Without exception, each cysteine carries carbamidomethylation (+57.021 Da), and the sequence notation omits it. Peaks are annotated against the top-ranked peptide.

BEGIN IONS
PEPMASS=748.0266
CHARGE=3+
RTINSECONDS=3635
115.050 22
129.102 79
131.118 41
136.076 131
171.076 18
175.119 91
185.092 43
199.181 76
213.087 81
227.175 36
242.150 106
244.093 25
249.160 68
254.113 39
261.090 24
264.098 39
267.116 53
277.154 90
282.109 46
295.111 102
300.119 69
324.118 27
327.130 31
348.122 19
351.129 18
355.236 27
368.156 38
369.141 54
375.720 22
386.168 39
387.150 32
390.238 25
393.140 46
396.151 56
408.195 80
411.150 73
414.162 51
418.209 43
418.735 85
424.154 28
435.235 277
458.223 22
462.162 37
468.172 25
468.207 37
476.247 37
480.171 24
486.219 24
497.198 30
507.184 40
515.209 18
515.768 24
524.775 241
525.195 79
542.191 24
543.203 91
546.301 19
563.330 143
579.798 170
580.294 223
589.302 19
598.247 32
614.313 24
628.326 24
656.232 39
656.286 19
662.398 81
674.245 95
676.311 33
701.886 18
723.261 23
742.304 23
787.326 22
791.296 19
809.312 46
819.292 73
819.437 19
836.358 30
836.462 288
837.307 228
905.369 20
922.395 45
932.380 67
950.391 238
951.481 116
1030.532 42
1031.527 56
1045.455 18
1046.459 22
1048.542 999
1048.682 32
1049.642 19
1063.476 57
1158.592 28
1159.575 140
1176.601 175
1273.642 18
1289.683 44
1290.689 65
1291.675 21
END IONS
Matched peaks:
immonium Y	136.076
y1	175.119
int(PD-28)	185.092
int(LI-28)	199.181
int(PD)	213.087
int(LI)	227.175
int(IQ)	242.150
int(YL-28)	249.160
int(EM)	261.090
int(MY-28)	267.116
int(YL)	277.154
int(PDS-18)	282.109
int(MY)	295.111
int(PDS)	300.119
int(SEM)	348.122
int(LIQ)	355.236
int(PDSS)	387.150
int(YLI)	390.238
int(MYL)	408.195
y3-17	418.209
y7(2+)	418.735
int(EMY)	424.154
y3	435.235
y8(2+)	476.247
int(PDSSV)	486.219
y9-18(2+)	515.768
y9(2+)	524.775
y4-17	546.301
y4	563.330
y10-18(2+)	579.798
y10-17(2+)	580.294
int(PDSSVK)	614.313
y5	662.398
y12(2+)	701.886
y7-17	819.437
y7	836.462
y8	951.481
y9-18	1030.532
y9	1048.542
y10-18	1158.592
y10-17	1159.575
y10	1176.601
y11	1289.683
y11 iso1	1290.689
Match: (ac)-GETSEMYLIQPDSSVKPYR, probability 0.99
Modifications: acetylation on the N-terminus
Precursor mass error: -2.0 ppm
Bonds covered: 10 of 18
Taxon: Homo sapiens
Order not fixed by the main ion series: G1-Y7, P17-Y18

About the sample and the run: Sampled organism(s): Homo sapiens. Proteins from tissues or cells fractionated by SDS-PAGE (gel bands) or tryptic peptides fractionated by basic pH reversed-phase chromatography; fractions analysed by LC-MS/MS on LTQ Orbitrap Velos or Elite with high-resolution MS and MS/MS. Conditions of this sample: clinical group: histologically normal; time: adult; material: gallbladder; extract: basic reversed-phase peptide fractionation; method: basic reversed-phase fractionation, LTQ Orbitrap Elite; fraction: 06. Note that fragmentation was by HCD.